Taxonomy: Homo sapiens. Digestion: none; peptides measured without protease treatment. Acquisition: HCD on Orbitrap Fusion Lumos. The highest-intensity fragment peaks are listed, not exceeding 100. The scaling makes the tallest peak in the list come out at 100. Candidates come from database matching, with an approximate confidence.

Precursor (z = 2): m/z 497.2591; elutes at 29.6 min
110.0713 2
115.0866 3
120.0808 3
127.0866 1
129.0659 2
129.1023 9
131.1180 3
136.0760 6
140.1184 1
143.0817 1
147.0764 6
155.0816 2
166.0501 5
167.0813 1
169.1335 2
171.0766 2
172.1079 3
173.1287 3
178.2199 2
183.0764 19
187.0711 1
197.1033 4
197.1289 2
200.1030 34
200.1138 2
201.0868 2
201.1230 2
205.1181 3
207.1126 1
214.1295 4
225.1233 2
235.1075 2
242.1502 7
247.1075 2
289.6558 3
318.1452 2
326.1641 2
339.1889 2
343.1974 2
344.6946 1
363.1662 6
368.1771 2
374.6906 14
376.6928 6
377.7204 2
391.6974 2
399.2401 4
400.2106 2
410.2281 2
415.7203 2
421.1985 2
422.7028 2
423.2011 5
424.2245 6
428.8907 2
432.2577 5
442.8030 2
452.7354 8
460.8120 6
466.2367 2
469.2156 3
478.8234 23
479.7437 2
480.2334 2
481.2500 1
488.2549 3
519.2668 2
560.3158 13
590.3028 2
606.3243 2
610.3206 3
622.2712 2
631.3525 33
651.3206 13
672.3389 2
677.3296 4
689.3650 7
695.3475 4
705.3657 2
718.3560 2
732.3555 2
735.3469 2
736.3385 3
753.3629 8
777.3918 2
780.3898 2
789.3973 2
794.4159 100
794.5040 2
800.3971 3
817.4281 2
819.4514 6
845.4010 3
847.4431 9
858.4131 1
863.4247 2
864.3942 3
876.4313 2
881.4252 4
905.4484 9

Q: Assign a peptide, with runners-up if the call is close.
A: AQYAQRASV
Reliability: 0.99

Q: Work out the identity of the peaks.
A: y7 = 794.4159; b2 = 200.1030; y6 = 631.3525; b2-NH3 = 183.0764; y5 = 560.3158; y8-NH3 = 905.4484; y8-H2O²⁺ = 452.7354; b3 = 363.1662; Imm-Y = 136.0760; y4 = 432.2577; precursor-H2O²⁺ = 488.2549; a2 = 172.1079; y2 = 205.1181; y7-NH3 = 777.3918; b6 = 718.3560; YAQR internal = 519.2668; b8 = 876.4313; b7 = 789.3973; YA internal = 235.1075; YA-CO internal = 207.1126

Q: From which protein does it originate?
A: Exosome complex exonuclease RRP44 (DIS3, Q9Y2L1), residues 824 to 832.